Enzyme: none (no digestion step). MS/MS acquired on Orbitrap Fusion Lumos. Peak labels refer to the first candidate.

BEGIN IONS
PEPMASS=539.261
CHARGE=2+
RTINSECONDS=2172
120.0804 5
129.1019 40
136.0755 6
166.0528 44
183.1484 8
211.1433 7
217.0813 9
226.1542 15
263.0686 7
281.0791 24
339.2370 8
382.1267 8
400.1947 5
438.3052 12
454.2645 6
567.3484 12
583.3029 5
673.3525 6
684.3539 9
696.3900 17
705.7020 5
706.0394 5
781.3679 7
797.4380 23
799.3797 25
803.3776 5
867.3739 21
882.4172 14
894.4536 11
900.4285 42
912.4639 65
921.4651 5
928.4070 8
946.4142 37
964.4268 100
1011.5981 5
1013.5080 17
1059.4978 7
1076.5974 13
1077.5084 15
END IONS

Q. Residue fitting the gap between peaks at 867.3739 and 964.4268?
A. The separation is 97.0529, consistent with proline (P) at residue mass 97.0528.

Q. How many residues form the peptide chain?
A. The peptide has 9 residues.

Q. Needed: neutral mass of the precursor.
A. The neutral mass is 1076.507 Da, from (m/z − 1.00728) × 2.

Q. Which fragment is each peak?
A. 166.0528 is y1+ | 183.1484 is a2+ | 211.1433 is b2+ | 217.0813 is y2-CH4SO+ | 226.1542 is internal PK | 263.0686 is y2-H2O+ | 281.0791 is y2+ | 339.2370 is b3+ | 382.1267 is y3+ | 438.3052 is b4+ | 454.2645 is internal PKVE | 567.3484 is b5+ | 583.3029 is internal PKVEE | 684.3539 is internal PKVEET | 696.3900 is b6+ | 797.4380 is b7+ | 803.3776 is y7-CH4SO+ | 867.3739 is y7+ | 894.4536 is b8-H2O+ | 900.4285 is y8-CH4SO+ | 912.4639 is b8+ | 946.4142 is y8-H2O+ | 964.4268 is y8+ | 1077.5084 is prec+

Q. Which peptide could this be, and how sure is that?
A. LPKVEETDM(+15.99)
Probability correct: 0.99

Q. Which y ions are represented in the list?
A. y1, y2, y3, y7 and y8.

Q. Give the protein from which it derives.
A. Elongin-A (ELOA, Q14241, Homo sapiens), residues 388 to 396.

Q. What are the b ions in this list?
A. b2, b3, b4, b5, b6, b7 and b8.

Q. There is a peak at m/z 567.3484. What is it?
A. At m/z 567.3484: b5+, corresponding to the first 5 residues (LPKVE), charge 1+.